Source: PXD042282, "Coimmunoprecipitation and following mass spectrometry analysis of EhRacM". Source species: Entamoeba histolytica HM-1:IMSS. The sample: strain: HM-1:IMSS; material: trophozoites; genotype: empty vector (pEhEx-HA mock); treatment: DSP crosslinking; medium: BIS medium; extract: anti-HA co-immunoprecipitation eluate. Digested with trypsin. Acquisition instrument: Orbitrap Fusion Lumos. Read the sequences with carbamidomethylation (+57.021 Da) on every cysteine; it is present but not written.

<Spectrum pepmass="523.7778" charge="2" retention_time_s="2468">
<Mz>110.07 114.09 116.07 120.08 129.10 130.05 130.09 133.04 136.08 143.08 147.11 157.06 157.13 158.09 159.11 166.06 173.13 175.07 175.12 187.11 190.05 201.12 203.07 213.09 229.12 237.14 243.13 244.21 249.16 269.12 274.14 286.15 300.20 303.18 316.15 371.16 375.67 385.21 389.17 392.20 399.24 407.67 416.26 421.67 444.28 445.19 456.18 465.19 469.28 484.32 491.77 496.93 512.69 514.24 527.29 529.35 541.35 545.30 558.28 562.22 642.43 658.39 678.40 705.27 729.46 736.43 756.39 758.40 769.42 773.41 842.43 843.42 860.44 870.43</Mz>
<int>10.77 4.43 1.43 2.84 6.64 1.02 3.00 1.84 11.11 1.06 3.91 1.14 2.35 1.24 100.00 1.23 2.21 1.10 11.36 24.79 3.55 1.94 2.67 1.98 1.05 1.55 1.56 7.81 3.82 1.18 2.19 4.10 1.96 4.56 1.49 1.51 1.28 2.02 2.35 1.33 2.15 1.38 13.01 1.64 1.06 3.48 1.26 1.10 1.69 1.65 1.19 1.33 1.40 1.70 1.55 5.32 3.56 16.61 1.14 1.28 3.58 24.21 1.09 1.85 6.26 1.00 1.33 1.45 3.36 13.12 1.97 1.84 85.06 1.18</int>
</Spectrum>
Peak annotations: 158.09 y1-NH3 | 159.11 a2 | 175.07 internal-SD-CO | 175.12 y1 | 187.11 b2 | 201.12 internal-DI-CO | 203.07 internal-SD | 229.12 internal-DI | 243.13 internal-IE | 274.14 b3 | 286.15 y2-NH3 | 303.18 y2 | 316.15 internal-SDI | 371.16 b4-H2O | 389.17 b4 | 399.24 y3-NH3 | 416.26 y3 | 445.19 internal-SDIE | 527.29 y4-H2O | 545.30 y4 | 658.39 y5 | 756.39 y6-NH3 | 773.41 y6 | 842.43 y7-H2O | 843.42 y7-NH3 | 860.44 y7
Potential peptides:
1. SVSDIEIQR (confidence 99%)
Modifications: none; Theoretical neutral mass: 1045.5404 Da; Precursor error: +0.6 ppm; Share of listed intensity explained: 72%; Bonds covered: 7 of 8; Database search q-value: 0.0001; Observed mass: 1045.541 Da